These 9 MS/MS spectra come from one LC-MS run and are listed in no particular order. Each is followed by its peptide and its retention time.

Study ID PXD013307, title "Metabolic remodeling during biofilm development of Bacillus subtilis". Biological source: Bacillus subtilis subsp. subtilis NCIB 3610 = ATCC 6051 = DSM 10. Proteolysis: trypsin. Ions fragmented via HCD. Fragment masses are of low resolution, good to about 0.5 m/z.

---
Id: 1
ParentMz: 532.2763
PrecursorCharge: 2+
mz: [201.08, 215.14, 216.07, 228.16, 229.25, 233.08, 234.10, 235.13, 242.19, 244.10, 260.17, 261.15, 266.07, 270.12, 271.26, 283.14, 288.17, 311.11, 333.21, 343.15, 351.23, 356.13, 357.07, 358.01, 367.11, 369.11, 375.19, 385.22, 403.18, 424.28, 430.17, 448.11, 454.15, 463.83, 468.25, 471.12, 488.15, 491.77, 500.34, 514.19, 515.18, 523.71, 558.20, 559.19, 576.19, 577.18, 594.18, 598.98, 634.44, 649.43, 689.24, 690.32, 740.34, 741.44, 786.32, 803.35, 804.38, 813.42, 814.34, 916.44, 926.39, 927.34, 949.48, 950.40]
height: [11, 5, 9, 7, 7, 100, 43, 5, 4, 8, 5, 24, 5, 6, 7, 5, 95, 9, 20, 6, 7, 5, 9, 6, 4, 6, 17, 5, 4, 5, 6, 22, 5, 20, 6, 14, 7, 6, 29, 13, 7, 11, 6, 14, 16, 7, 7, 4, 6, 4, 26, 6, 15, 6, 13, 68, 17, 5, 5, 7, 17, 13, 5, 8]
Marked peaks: 333.21 -> y3 | 448.11 -> y4 | 576.19 -> y5 | 689.24 -> y6 | 803.35 -> y7 | 916.44 -> y8 | 261.15 -> b2 | 375.19 -> b3 | 488.15 -> b4 | 430.17 -> y4-H2O | 558.20 -> y5-H2O | 559.19 -> y5-NH3 | 786.32 -> y7-NH3 | 357.07 -> b3-H2O | 471.12 -> b4-NH3 | 813.42 -> b7-NH3 | 233.08 -> a2 | 577.18 -> y5 M+1 | 690.32 -> y6 M+1 | 804.38 -> y7 M+1
Sequence: M[Oxidation]INLQDVSK
Match probability: 0.99
RT (min): 29.4

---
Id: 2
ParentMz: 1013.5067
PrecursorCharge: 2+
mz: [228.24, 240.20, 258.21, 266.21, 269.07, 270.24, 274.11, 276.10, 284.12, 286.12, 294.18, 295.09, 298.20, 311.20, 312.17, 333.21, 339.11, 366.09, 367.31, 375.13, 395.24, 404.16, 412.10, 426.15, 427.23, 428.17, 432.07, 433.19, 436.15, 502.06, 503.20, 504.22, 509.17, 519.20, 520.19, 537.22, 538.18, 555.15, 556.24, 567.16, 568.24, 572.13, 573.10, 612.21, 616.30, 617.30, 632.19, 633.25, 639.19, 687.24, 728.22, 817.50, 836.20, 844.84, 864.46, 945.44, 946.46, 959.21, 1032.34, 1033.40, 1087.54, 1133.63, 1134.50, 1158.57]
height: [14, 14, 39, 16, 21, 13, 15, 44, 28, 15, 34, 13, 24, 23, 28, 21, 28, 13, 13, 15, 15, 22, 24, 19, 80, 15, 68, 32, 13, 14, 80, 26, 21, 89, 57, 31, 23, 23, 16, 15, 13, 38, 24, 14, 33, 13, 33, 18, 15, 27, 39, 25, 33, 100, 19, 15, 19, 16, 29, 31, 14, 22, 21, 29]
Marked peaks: 276.10 -> y2 | 375.13 -> y3 | 432.07 -> y4 | 503.20 -> y5 | 616.30 -> y6 | 687.24 -> y7 | 945.44 -> y9 | 1032.34 -> y10 | 1133.63 -> y11 | 844.84 -> y16++ | 339.11 -> b3 | 436.15 -> b4 | 537.22 -> b5 | 519.20 -> b5-H2O | 632.19 -> b6-H2O | 311.20 -> a3 | 509.17 -> a5 | 504.22 -> y5 M+1 | 617.30 -> y6 M+1
Sequence: [Gln->pyro-Glu]-QNLPTIDQTSEEALAGVEK
Match probability: 0.99
RT (min): 50.7

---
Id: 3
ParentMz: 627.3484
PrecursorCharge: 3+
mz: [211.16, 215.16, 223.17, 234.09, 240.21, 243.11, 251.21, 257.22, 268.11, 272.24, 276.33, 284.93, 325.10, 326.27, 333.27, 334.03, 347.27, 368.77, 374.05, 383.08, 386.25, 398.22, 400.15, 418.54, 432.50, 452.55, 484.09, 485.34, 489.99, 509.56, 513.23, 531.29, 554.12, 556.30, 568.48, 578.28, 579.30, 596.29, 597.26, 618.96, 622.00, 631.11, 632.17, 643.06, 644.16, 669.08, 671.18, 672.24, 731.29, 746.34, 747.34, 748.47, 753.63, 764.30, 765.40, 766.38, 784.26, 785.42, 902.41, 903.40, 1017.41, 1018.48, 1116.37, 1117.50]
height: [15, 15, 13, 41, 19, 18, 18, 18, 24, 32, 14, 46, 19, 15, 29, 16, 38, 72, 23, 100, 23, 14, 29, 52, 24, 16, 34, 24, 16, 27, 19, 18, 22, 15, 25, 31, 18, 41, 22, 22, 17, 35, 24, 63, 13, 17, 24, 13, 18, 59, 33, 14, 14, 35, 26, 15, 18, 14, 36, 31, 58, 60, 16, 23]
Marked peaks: 234.09 -> y2 | 484.09 -> y4 | 631.11 -> y5 | 746.34 -> y6 | 902.41 -> y8 | 1017.41 -> y9 | 643.06 -> y12++ | 257.22 -> b2 | 386.25 -> b3 | 596.29 -> b5 | 764.30 -> b7 | 432.50 -> b8++ | 489.99 -> b9++ | 578.28 -> b5-H2O | 347.27 -> y3 or b6++ | 747.34 -> y6 M+1
Sequence: KKEPIPAVDGVDFHISK
Match probability: 0.99
RT (min): 35.5

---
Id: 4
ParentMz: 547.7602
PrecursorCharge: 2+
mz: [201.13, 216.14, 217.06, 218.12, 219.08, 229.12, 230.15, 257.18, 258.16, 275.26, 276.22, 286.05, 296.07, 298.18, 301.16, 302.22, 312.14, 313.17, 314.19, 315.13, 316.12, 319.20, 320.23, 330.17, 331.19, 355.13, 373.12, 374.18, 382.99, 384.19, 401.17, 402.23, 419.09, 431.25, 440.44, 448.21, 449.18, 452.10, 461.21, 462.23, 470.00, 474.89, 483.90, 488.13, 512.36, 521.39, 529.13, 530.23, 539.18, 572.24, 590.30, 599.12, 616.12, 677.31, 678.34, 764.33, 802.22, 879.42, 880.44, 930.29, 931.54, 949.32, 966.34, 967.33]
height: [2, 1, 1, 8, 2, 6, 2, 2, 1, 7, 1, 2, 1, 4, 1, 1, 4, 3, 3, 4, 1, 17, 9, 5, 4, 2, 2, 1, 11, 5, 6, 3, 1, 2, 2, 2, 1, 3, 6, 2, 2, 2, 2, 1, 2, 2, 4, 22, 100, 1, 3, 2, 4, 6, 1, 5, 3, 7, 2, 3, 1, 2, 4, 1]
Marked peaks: 275.26 -> y2 | 461.21 -> y3 | 590.30 -> y4 | 677.31 -> y5 | 764.33 -> y6 | 382.99 -> y6++ | 879.42 -> y7 | 966.34 -> y8 | 314.19 -> b3-NH3 | 401.17 -> b4-NH3 | 616.12 -> b6-H2O | 802.22 -> b7-H2O | 930.29 -> b8-H2O | 539.18 -> p-H2O++ | 462.23 -> y3 M+1 | 678.34 -> y5 M+1 | 880.44 -> y7 M+1 | 967.33 -> y8 M+1
Sequence: QSDSSEWKK
Match probability: 0.99
RT (min): 15.4

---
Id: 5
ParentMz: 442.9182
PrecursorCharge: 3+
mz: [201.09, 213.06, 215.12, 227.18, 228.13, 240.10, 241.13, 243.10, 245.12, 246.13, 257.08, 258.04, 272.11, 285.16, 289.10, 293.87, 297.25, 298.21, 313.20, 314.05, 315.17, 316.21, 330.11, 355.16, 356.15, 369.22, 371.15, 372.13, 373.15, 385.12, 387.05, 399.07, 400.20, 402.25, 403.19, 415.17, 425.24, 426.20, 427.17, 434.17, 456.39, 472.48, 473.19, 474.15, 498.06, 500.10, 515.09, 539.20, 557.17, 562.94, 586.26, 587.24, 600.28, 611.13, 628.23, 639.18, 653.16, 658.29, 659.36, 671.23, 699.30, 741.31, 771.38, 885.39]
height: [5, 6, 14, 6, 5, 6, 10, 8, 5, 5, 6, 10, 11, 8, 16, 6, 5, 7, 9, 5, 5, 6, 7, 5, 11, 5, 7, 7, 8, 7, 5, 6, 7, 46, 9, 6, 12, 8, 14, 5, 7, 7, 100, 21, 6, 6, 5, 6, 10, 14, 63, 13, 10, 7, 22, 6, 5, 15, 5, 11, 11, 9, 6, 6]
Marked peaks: 289.10 -> y2 | 402.25 -> y3 | 473.19 -> y4 | 586.26 -> y5 | 699.30 -> y6 | 885.39 -> y8 | 313.20 -> b3 | 557.17 -> b5 | 628.23 -> b6 | 741.31 -> b7 | 371.15 -> b7++ | 272.11 -> y2-NH3 | 385.12 -> y3-NH3 | 562.94 -> y10-H2O++ | 539.20 -> b5-H2O | 285.16 -> a3 | 403.19 -> y3 M+1 | 474.15 -> y4 M+1 | 587.24 -> y5 M+1
Sequence: AIQEDALLALNR
Match probability: 0.99
RT (min): 43.3

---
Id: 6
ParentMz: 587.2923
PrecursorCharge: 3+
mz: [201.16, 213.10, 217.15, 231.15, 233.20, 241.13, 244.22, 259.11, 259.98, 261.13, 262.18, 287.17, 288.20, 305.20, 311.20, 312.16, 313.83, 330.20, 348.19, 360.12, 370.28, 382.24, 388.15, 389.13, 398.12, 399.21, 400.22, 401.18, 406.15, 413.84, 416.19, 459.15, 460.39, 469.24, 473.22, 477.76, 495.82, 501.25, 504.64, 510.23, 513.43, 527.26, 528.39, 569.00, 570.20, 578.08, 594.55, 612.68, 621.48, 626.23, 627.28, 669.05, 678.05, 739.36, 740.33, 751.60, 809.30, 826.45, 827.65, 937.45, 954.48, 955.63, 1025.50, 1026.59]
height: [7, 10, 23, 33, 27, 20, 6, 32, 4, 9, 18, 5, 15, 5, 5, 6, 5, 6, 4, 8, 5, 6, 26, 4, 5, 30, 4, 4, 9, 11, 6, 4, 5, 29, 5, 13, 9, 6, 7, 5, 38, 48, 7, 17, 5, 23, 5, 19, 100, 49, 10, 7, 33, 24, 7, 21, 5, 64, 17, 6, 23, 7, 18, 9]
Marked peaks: 262.18 -> y2 | 399.21 -> y3 | 527.26 -> y4 | 626.23 -> y5 | 739.36 -> y6 | 370.28 -> y6++ | 826.45 -> y7 | 413.84 -> y7++ | 954.48 -> y8 | 477.76 -> y8++ | 1025.50 -> y9 | 513.43 -> y9++ | 578.08 -> y10++ | 621.48 -> y11++ | 678.05 -> y12++ | 751.60 -> y13++ | 259.11 -> b2 | 406.15 -> b3 | 244.22 -> y2-H2O | 382.24 -> y3-NH3 | 510.23 -> y4-NH3 | 937.45 -> y8-NH3 | 569.00 -> y10-H2O++ | 241.13 -> b2-H2O | 388.15 -> b3-H2O | 231.15 -> a2 | 469.24 -> y8-NH3++ or y8-H2O++ | 389.13 -> b3-H2O M+1 | 400.22 -> y3 M+1 | 528.39 -> y4 M+1 | 627.28 -> y5 M+1 | 740.33 -> y6 M+1 | 827.65 -> y7 M+1 | 955.63 -> y8 M+1 | 1026.59 -> y9 M+1
Sequence: EEFLSEAQSLVQHSR
Match probability: 0.99
RT (min): 43.8

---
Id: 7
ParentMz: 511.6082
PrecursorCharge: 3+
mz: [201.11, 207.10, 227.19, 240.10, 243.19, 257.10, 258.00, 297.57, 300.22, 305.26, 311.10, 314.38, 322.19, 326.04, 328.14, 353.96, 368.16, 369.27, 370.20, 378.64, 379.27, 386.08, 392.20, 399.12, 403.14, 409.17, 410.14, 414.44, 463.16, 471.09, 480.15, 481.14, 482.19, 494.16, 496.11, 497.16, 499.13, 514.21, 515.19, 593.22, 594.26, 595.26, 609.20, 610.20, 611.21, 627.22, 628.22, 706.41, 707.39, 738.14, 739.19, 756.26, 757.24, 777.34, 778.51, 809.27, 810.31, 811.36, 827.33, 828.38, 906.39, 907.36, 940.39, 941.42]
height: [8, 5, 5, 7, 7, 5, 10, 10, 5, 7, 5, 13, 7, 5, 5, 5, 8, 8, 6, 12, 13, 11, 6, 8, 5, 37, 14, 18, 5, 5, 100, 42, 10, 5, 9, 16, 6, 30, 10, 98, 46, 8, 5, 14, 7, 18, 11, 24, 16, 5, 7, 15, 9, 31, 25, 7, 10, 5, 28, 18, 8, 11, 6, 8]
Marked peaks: 322.19 -> y2 | 409.17 -> y3 | 480.15 -> y4 | 593.22 -> y5 | 706.41 -> y6 | 777.34 -> y7 | 906.39 -> y8 | 257.10 -> b3 | 386.08 -> b4 | 514.21 -> b5 | 627.22 -> b6 | 756.26 -> b7 | 378.64 -> b7++ | 827.33 -> b8 | 414.44 -> b8++ | 940.39 -> b9 | 392.20 -> y3-NH3 | 463.16 -> y4-NH3 | 240.10 -> b3-NH3 | 368.16 -> b4-H2O | 496.11 -> b5-H2O | 497.16 -> b5-NH3 | 609.20 -> b6-H2O | 610.20 -> b6-NH3 | 809.27 -> b8-H2O | 810.31 -> b8-NH3 | 410.14 -> y3 M+1 | 481.14 -> y4 M+1 | 515.19 -> b5 M+1 | 594.26 -> y5 M+1 | 611.21 -> b6-NH3 M+1 | 757.24 -> b7 M+1 | 811.36 -> b8-NH3 M+1 | 828.38 -> b8 M+1
Sequence: QGAEQIEAILASFR
Match probability: 0.99
RT (min): 59.9

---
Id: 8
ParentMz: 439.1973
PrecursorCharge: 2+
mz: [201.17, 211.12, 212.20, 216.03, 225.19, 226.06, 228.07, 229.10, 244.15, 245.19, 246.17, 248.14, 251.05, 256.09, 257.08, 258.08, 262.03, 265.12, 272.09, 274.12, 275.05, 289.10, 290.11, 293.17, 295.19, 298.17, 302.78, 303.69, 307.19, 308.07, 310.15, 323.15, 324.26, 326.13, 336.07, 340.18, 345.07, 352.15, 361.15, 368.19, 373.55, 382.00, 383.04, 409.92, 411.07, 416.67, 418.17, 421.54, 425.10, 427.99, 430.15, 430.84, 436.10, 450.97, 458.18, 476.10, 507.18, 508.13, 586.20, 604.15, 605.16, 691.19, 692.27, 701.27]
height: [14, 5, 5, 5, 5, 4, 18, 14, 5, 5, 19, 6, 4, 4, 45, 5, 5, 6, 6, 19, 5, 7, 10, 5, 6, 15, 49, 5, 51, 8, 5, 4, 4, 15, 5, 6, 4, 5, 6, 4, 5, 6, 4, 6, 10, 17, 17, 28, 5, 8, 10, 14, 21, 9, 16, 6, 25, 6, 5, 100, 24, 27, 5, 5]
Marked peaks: 307.19 -> y2 | 436.10 -> y3 | 507.18 -> y4 | 604.15 -> y5 | 302.78 -> y5++ | 691.19 -> y6 | 274.12 -> b2 | 289.10 -> y2-H2O | 290.11 -> y2-NH3 | 418.17 -> y3-H2O | 586.20 -> y5-H2O | 256.09 -> b2-H2O | 246.17 -> a2 | 430.15 -> p-H2O++ | 508.13 -> y4 M+1 | 605.16 -> y5 M+1 | 692.27 -> y6 M+1
Sequence: WSPAEC[Carbamidomethyl]K
Match probability: 0.99
RT (min): 20.7

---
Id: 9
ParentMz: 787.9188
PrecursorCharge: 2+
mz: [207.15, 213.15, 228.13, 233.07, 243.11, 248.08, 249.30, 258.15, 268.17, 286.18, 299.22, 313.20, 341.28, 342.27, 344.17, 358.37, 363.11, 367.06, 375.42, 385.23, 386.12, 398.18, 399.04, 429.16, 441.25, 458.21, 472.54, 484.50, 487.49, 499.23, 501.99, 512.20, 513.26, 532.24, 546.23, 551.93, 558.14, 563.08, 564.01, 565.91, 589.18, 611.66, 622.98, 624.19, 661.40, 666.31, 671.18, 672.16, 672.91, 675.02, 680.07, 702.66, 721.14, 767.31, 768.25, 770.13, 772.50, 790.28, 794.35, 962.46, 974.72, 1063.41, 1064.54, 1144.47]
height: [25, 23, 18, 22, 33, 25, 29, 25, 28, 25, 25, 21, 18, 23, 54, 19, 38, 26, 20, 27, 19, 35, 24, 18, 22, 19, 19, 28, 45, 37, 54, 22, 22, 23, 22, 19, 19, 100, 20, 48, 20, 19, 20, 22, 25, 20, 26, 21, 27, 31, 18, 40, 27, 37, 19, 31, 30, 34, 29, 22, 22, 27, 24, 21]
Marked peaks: 248.08 -> y2 | 563.08 -> y5 | 790.28 -> y7 | 487.49 -> y9++ | 702.66 -> y13++ | 268.17 -> b3 | 367.06 -> b4 | 546.23 -> y5-NH3 | 767.31 -> b8-H2O | 564.01 -> y5 M+1 | 768.25 -> b8-H2O M+1
Sequence: GLPVM[Oxidation]SAINLPAM[Oxidation]TK
Match probability: 0.99
RT (min): 42.4